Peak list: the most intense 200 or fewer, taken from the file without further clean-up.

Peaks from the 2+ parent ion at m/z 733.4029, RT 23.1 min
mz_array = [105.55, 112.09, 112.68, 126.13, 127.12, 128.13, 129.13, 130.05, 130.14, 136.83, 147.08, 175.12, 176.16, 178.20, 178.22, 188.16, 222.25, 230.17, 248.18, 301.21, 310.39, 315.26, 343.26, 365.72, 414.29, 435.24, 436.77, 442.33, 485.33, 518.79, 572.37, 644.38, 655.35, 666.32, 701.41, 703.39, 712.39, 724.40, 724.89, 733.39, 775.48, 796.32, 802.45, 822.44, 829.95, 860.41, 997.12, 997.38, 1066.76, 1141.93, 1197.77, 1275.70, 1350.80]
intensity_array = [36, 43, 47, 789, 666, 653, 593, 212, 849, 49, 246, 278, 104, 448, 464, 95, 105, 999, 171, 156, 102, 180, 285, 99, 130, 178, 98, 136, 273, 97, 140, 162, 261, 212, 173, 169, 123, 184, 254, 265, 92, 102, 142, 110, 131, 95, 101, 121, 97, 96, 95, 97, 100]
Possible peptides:
- (tmt)-LVSDGSSRPYR 99%
Mods: a TMT 6/10/11-plex tag on the N-terminus | Calculated monoisotopic mass: 1464.7888 Da | Error: +1.7 ppm | Bonds covered: 6 of 10 | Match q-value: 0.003 | Protein match: NADH dehydrogenase [ubiquinone] iron-sulfur protein 2, mitochondrial (Ndufs2, Q91WD5) | Measured neutral mass: 1464.791 Da | Termini: one end was not made by the enzyme | Residues the ladder does not order: S3-D4, S6-R8, P9-Y10
Peak labels: 112.09 Imm-R-NH3, 126.13 reporter ion, 127.12 reporter ion, 128.13 reporter ion, 129.13 reporter ion, 130.14 reporter ion, 175.12 y1, 230.17 cleaved tag, 315.26 a1, 343.26 b1, 435.24 y3, 442.33 b2, 644.38 b4, 701.41 b5, 724.40 precursor-H2O^2, 724.89 precursor-NH3^2, 822.44 y7

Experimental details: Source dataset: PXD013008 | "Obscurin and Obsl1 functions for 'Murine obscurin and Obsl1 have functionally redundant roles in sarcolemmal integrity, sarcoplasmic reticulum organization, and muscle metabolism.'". Taxonomy: Mus musculus. The sample: run type: fraction series; material: soleus muscle. Proteins were cut into peptides with trypsin. Acquisition: HCD on LTQ Orbitrap Elite.